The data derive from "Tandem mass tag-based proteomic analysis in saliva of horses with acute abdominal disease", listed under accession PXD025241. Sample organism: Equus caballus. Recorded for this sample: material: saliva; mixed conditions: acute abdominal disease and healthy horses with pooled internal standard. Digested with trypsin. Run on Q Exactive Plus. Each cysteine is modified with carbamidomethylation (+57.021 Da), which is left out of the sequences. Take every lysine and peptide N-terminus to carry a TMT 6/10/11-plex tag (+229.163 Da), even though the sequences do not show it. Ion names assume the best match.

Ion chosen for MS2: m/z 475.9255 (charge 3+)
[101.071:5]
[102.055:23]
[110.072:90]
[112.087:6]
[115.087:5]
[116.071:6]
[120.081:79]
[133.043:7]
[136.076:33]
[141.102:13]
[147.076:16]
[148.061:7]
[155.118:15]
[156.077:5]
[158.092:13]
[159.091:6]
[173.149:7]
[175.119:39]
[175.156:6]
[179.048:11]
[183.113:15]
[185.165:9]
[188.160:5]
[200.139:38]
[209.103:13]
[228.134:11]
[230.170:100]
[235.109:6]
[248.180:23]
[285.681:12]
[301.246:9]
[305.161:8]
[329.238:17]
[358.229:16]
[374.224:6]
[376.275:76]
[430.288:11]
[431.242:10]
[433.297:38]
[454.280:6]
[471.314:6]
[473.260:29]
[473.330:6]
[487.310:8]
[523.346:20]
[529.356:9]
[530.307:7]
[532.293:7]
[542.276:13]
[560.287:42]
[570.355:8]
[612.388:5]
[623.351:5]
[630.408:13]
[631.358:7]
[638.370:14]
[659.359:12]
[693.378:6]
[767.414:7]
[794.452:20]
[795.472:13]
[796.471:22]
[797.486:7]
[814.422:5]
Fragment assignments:
y1 +K 376.275
y2 +F 523.346
y3 +D 638.370
y4 +E 767.414
b1 +Q 358.229
b2 +D 473.260
b3 +S 560.287
b4 +V 659.359
b3-H2O 542.276
a3 532.293
a4 631.358
Imm-Q 101.071
Imm-E 102.055
Imm-F 120.081
tag ion 230.170
Best match: QDSVEDFK
Confidence: secure, 99%
Also possible: n/a
PTMs: only the fixed ones
Calculated monoisotopic mass: 1424.7553 Da
Bond coverage: 7 of 7
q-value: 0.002
Measured neutral mass: 1424.755 Da
Cleavage: one end was not made by the enzyme
Order not fixed by the main ion series: none